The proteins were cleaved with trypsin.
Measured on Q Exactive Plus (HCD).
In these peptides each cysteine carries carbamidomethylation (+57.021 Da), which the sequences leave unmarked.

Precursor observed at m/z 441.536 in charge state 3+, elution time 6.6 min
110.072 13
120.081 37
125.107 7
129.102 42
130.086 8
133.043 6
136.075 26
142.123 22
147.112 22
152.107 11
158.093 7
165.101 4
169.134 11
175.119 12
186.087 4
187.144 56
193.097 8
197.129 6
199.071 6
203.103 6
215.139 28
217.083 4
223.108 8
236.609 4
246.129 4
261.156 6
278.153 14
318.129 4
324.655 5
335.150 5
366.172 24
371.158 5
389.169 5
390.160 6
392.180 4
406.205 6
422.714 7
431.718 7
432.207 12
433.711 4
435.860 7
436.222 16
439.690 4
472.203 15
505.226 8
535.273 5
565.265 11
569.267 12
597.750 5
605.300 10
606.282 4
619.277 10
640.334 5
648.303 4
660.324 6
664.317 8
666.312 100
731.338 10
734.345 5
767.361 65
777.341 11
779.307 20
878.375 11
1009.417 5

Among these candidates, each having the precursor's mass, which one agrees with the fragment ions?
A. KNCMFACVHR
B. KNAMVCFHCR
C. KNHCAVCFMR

B.

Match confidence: high
Peak assignments:
* 120.081 = Imm-F
* 779.307 = y(5)
* 472.203 = y(3)
* 110.072 = Imm-H
* 175.119 = y(1)
* 878.375 = y(6)
* 619.277 = y(4)
* 158.093 = y(1)-NH3
* 435.860 = precursor-NH3+++
* 390.160 = y(5)++
* 133.043 = Imm-C(cam)
* 1009.417 = y(7)
* 335.150 = y(2)
* 597.750 = y(9)++
* 439.690 = y(6)++
* 318.129 = y(2)-NH3
* 236.609 = y(3)++